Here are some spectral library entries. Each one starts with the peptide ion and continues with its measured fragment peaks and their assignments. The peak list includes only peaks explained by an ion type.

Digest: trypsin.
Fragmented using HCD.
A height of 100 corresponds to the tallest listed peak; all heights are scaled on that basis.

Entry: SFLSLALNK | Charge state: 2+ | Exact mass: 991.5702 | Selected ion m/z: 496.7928
mass/charge	Height %	assignment
120.081	50	immonium F
129.102	47	y1-H2O
130.086	13	y1-NH3
147.112	27	y1
207.113	100	a2
235.108	40	b2
244.130	14	y2-NH3
261.155	44	y2
374.241	10	y3
385.244	8	internal LSLA
445.276	14	y4
558.356	9	y5
645.390	25	y6
758.471	24	y7
Match confidence: 0.99